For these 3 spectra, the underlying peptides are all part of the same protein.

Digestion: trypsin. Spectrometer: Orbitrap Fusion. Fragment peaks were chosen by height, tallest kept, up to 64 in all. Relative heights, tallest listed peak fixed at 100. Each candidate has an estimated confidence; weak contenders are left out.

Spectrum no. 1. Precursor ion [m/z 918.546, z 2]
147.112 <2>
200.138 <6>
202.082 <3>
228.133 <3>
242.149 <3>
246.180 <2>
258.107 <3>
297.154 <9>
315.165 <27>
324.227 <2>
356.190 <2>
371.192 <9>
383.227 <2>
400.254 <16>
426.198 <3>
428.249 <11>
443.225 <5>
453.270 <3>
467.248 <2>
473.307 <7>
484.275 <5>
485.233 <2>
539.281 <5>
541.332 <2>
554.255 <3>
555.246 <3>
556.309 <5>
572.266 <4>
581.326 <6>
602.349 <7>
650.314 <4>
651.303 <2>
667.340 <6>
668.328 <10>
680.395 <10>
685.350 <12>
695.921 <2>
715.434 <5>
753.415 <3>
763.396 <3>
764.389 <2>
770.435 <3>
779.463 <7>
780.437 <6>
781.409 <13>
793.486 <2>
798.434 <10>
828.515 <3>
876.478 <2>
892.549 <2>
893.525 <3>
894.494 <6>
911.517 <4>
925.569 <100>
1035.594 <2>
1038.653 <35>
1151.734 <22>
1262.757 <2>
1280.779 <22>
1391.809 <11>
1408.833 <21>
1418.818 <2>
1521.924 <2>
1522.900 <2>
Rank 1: ISNIQELLPLLEQVVK (0.99)
Peaks accounted for: y1 = 147.112, internal NI-CO = 200.138, internal SN = 202.082, internal NI = 228.133, internal IQ = 242.149, y2 = 246.180, internal QE = 258.107, b3-H2O = 297.154, b3 = 315.165, internal LLP = 324.227, internal NIQ = 356.190, internal IQE = 371.192, a4 = 400.254, b4 = 428.249, internal SNIQ = 443.225, internal ELLP = 453.270, y4 = 473.307, internal IQEL = 484.275, internal NIQE = 485.233, b5-NH3 = 539.281, b5 = 556.309, internal PLLEQ = 581.326, y5 = 602.349, b6-H2O = 667.340, b6-NH3 = 668.328, internal PLLEQV = 680.395, b6 = 685.350, y12-H2O++ = 695.921, y6 = 715.434, a7 = 770.435, b7-NH3 = 781.409, b7 = 798.434, y7 = 828.515, b8-NH3 = 894.494, b8 = 911.517, y8 = 925.569, y9 = 1038.653, y10 = 1151.734, y11-H2O = 1262.757, y11 = 1280.779, y12-NH3 = 1391.809, y12 = 1408.833, y13 = 1521.924

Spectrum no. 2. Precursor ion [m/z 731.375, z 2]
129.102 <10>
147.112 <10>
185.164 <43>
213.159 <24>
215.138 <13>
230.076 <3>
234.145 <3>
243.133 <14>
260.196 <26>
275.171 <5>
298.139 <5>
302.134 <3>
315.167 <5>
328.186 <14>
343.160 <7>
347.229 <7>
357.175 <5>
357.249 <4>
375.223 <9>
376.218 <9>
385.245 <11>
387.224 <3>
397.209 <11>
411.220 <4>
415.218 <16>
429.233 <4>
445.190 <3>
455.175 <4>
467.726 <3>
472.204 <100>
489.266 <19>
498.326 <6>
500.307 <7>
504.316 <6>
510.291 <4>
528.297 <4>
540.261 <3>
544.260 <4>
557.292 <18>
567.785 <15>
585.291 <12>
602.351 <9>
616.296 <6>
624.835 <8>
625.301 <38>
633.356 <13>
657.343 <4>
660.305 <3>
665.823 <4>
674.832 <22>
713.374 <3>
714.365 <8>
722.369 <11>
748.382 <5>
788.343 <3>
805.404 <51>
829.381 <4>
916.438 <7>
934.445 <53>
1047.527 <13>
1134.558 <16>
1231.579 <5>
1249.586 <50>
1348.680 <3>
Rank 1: IVDSLEGDEKTGAK (0.99)
Peaks accounted for: y1-H2O = 129.102, y1 = 147.112, a2 = 185.164, b2 = 213.159, internal LE-CO = 215.138, internal LE = 243.133, y3 = 275.171, internal VDS = 302.134, b3 = 328.186, y4 = 376.218, a4 = 387.224, b4-H2O = 397.209, b4 = 415.218, internal DSLE = 445.190, y9++ = 467.726, a5 = 500.307, y5 = 504.316, b5-H2O = 510.291, b5 = 528.297, y11++ = 567.785, b11-H2O++ = 585.291, y12-H2O++ = 616.296, y12++ = 625.301, y6 = 633.356, b6 = 657.343, y13-H2O++ = 665.823, y13++ = 674.832, b7 = 714.365, precursor-H2O++ = 722.369, y7 = 748.382, y8 = 805.404, y9-H2O = 916.438, y9 = 934.445, y10 = 1047.527, y11 = 1134.558, y12-H2O = 1231.579, y12 = 1249.586

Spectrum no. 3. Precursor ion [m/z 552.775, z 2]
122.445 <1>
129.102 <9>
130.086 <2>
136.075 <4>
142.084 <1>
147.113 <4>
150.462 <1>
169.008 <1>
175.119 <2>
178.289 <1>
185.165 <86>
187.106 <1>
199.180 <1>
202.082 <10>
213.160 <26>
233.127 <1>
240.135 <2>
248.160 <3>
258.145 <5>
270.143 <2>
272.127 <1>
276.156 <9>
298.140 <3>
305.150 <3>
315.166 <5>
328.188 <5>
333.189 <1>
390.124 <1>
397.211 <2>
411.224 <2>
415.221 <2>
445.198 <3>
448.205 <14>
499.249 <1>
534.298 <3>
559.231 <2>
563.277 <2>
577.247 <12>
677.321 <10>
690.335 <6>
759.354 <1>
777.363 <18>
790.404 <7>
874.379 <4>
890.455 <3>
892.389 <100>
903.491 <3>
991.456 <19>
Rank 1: IVDSLEGDEK (0.99)
Peaks accounted for: y1-H2O = 129.102, y1-NH3 = 130.086, y1 = 147.113, a2 = 185.165, b2 = 213.160, y2-H2O = 258.145, y2 = 276.156, b3 = 328.188, b4-H2O = 397.211, b4 = 415.221, y4 = 448.205, y5-H2O = 559.231, y5 = 577.247, y6 = 690.335, y7-H2O = 759.354, y7 = 777.363, y8-H2O = 874.379, y8 = 892.389, y9 = 991.456

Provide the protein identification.
Chaperonin GroEL (groL, A0ABV1DBK4, Enterocloster hominis).

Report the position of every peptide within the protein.
ISNIQELLPLLEQVVK (225-240), IVDSLEGDEK (427-436), IVDSLEGDEKTGAK (427-440).

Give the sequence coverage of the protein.
30 of 540 residues; coverage 6%.